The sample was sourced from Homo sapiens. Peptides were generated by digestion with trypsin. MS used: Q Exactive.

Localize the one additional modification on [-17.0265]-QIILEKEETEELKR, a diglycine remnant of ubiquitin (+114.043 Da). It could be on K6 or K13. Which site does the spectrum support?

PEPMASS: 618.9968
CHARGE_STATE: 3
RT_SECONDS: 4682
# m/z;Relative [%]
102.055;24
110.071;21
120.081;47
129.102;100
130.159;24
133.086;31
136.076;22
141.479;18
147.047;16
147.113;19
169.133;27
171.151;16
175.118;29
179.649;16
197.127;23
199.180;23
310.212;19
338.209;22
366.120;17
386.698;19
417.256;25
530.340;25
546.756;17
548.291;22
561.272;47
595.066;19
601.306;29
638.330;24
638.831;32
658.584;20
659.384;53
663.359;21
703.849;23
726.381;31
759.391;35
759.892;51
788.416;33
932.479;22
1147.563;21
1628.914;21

site: K13 | peptide: [-17.0265]-QIILEKEETEELK[+114.0429]R. K13 fits y3+ at 530.340, y4+ at 659.384 and y5+ at 788.416; the alternative, K6, fails to.

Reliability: 0.99
Annotated peaks: 175.118 -> y1+ | 417.256 -> y2+ | 530.340 -> y3+ | 659.384 -> y4+ | 788.416 -> y5+ | 1147.563 -> y8+ | 638.330 -> y9++ | 759.391 -> y11++ | 338.209 -> b3+ | 197.127 -> a2+ | 310.212 -> a3+ | 102.055 -> Imm-E | 638.831 -> y9++ isotope | 759.892 -> y11++ isotope